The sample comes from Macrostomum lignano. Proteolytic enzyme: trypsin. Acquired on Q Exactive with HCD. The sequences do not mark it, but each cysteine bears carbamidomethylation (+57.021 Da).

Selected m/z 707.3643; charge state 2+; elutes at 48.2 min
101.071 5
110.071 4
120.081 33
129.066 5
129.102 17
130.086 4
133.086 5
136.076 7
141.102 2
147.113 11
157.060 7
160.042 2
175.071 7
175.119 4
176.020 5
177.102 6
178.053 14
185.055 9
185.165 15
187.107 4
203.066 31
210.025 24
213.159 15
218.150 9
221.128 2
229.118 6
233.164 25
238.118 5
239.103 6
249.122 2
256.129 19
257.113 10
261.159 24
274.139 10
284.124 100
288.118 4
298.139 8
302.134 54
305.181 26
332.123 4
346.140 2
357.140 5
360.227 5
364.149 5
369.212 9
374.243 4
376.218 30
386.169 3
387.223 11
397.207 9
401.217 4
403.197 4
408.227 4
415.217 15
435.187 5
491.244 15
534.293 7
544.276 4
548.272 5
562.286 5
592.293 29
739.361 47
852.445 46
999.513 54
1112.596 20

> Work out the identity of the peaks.
147.11 y(1); 218.15 y(2); 305.18 y(3); 376.22 y(4); 491.24 y(5); 592.29 y(6); 739.36 y(7); 852.45 y(8); 999.51 y(9); 1112.60 y(10); 203.07 b(2); 302.13 b(3); 415.22 b(4); 562.29 b(5); 129.10 y(1)-H2O; 130.09 y(1)-NH3; 185.06 b(2)-H2O; 284.12 b(3)-H2O; 397.21 b(4)-H2O; 544.28 b(5)-H2O; 175.07 a(2); 274.14 a(3); 387.22 a(4); 534.29 a(5); 185.17 internal VL-CO; 187.11 internal SV; 213.16 internal VL; 221.13 internal FT-CO; 233.16 internal LF-CO; 249.12 internal FT; 261.16 internal LF; 288.12 internal TDA; 346.14 internal FTD-H2O; 360.23 internal VLF; 364.15 internal FTD; 374.24 internal LFL; 408.23 internal FLF; 435.19 internal FTDA; 120.08 immonium F

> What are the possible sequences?
- N(+0.98)SVLFLFTDASAK (99%)

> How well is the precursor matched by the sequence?
The m/z should be 707.3666 in theory, so the error is -3.3 ppm.